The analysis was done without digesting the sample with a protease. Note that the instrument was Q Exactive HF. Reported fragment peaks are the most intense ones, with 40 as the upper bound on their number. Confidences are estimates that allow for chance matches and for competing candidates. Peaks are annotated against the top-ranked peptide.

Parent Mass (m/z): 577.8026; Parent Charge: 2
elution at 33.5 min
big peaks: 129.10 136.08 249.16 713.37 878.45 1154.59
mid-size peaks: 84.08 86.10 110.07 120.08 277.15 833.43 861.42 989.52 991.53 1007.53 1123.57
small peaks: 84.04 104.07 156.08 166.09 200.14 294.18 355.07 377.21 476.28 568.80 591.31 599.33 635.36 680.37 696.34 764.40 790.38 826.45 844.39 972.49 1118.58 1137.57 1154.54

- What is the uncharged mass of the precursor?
  From (m/z − 1.00728) × 2 we get 1153.591 Da.

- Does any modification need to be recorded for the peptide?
  No modifications to list.

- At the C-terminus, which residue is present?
  Phenylalanine (F).

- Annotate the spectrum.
  * 84.04 = immonium E-H2O
* 84.08 = immonium K-NH3
* 86.10 = immonium L/I
* 120.08 = immonium F
* 136.08 = immonium Y
* 166.09 = y1
* 200.14 = int AK
* 249.16 = a2
* 277.15 = b2
* 294.18 = y2
* 568.80 = parent-H2O 2+
* 635.36 = y5
* 764.40 = y6
* 790.38 = b6
* 833.43 = a7
* 844.39 = b7-NH3
* 861.42 = b7
* 878.45 = y7
* 972.49 = b8-NH3
* 989.52 = b8
* 991.53 = y8
* 1154.59 = parent

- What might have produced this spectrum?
  YINERNAKF
Chance of being right: 99%
Alternative assignments: none in contention